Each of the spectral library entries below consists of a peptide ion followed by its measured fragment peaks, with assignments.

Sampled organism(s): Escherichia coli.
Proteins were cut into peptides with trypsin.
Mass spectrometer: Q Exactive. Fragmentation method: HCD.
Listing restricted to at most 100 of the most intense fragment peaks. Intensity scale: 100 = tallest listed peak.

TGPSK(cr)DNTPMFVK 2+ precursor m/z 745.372
    102.055; 2
    104.053; 2 Imm-M
    110.072; 7
    115.087; 4
    116.071; 1
    120.081; 26 Imm-F
    127.087; 5 internal GP-CO
    129.102; 22 y1-H2O+
    130.066; 3
    130.086; 17 y1-NH3+
    131.082; 5 a2+
    136.076; 16
    139.087; 3
    147.113; 33 y1+
    152.107; 100
    155.081; 5 internal GP
    157.097; 9 internal PS-CO
    159.077; 6 b2+
    167.082; 5 internal PS-H2O
    169.133; 8
    171.113; 3
    175.119; 8
    184.097; 3
    185.092; 9 internal PS
    197.129; 3
    199.181; 2
    201.105; 1 internal PM-CO
    201.123; 3
    215.139; 5
    219.149; 3
    223.108; 2
    229.100; 5 internal PM
    238.119; 3 b3-H2O+
    242.113; 2 internal GPS
    243.134; 4
    244.166; 3
    246.127; 3
    246.181; 21 y2+
    251.103; 1
    256.130; 2 b3+
    262.151; 2
    265.119; 3
    274.123; 1
    284.161; 4 internal SK(cr)
    293.113; 4
    312.156; 4 internal K(cr)D
    315.166; 3
    325.151; 5 b4-H2O+
    351.203; 1
    363.204; 8 internal PSK(cr)-H2O
    367.234; 3
    376.169; 8 b7-NH3++
    381.214; 4 internal PSK(cr)
    391.145; 2
    393.251; 15 y3+
    404.694; 3
    417.221; 2
    420.223; 2
    426.197; 2 b8-H2O++
    447.243; 3
    470.225; 1
    475.240; 6 internal PMFV
    496.240; 6 internal PSK(cr)D
    503.264; 2
    518.267; 8
    521.269; 4 b5-H2O+
    539.280; 3 b5+
    546.250; 1
    574.295; 2 y9++
    617.809; 4 y10++
    621.344; 31 y5+
    636.303; 2 b6-H2O+
    654.301; 2
    657.330; 4 y11-H2O++
    666.337; 30 y11++
    693.323; 4
    694.316; 3
    694.848; 3 y12++
    695.345; 5
    711.334; 3 internal PSK(cr)DNT
    716.344; 3
    722.390; 7 y6+
    736.355; 2
    736.860; 3 p-NH3++
    818.416; 1 y7-H2O+
    836.431; 12 y7+
    851.389; 4 b8-H2O+
    869.398; 4 b8+
    934.442; 3 y8-NH3+
    939.420; 5
    951.461; 26 y8+
    953.455; 3
    1086.475; 1
    1097.488; 3 b10+
    1147.587; 11 y9+
    1216.595; 3 y10-H2O+
    1234.615; 15 y10+
    1236.599; 3
    1244.573; 2 b11+
    1246.568; 2
Match confidence: strong, 90%

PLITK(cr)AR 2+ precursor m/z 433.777
    152.107; 12
    156.906; 1
    160.046; 1
    169.134; 4
    175.119; 14 y1+
    183.149; 98 a2+
    199.180; 4
    211.144; 48 b2+
    240.170; 1 internal K(cr)A-CO
    246.156; 5 y2+
    268.166; 1 internal K(cr)A
    298.176; 5 internal TK(cr)
    369.212; 1 internal TK(cr)A
    393.247; 4
    425.251; 4 y3-NH3+
    442.276; 10 y3+
    507.194; 1
    524.532; 1
    526.297; 1 y4-NH3+
    543.326; 53 y4+
    600.406; 1
    612.381; 2
    638.401; 2 y5-H2O+
    656.409; 100 y5+
    656.497; 2
    656.521; 3
    675.421; 1
    769.493; 53 y6+
Match confidence: strong, 90%

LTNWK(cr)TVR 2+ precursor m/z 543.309
    103.039; 11
    108.059; 2
    110.072; 8
    112.615; 2
    116.036; 2
    120.081; 15
    125.108; 9
    129.103; 10
    130.065; 4
    130.087; 3
    131.070; 3
    132.081; 2
    133.086; 11
    136.076; 19
    142.123; 24
    147.113; 7
    152.107; 84
    157.040; 2
    158.093; 3 y1-NH3+
    159.092; 15 Imm-W
    169.134; 16
    175.119; 39 y1+
    187.144; 47 a2+
    197.129; 11 b2-H2O+
    198.088; 3 internal TN-H2O
    201.124; 3 internal TV
    210.830; 2
    215.139; 21 b2+
    216.098; 6 internal TN
    235.109; 3
    258.146; 2
    273.135; 11 internal NW-CO
    274.188; 11 y2+
    283.143; 8
    301.131; 2 internal NW
    310.213; 3
    311.170; 12 b3-H2O+
    311.507; 2
    329.180; 3 b3+
    370.708; 4 y5-NH3++
    375.240; 33 y3+
    379.223; 12 y5++
    384.214; 3
    410.214; 2
    427.731; 3 y6-NH3++
    460.731; 2
    478.252; 9 y7-NH3++
    483.251; 3
    497.250; 3 b4-H2O+
    526.794; 2
    534.792; 4 p-NH3++
    554.324; 2
    571.357; 57 y4+
    598.292; 2
    708.405; 2
    726.437; 2
    757.435; 54 y5+
    767.424; 13
    773.425; 3
    775.380; 3
    854.452; 11 y6-NH3+
    871.309; 3
    871.480; 100 y6+
    873.475; 4
    937.494; 3
    938.475; 3
    954.509; 4 y7-H2O+
    955.500; 9 y7-NH3+
    972.523; 40 y7+
    982.501; 11
    983.492; 11
Match confidence: strong, 90%

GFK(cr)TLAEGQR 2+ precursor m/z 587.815
    110.854; 2
    120.081; 15 Imm-F
    133.086; 7
    152.107; 100
    169.134; 9
    175.119; 8 y1+
    177.102; 20 a2+
    205.097; 4 b2+
    270.182; 3 internal K(cr)T-CO
    280.165; 4 internal K(cr)T-H2O
    282.597; 2
    286.150; 2 y2-NH3+
    298.177; 4 internal K(cr)T
    360.199; 17 y3+
    401.218; 23 b3+
    403.126; 2
    414.550; 2
    485.768; 3 y8++
    489.241; 10 y4+
    544.333; 78
    560.280; 22 y5+
    628.375; 2
    673.364; 28 y6+
    730.383; 2
    754.015; 3
    757.386; 3 y7-NH3+
    774.410; 66 y7+
    784.398; 2
    970.536; 14 y8+
    971.524; 3
Match confidence: strong, 90%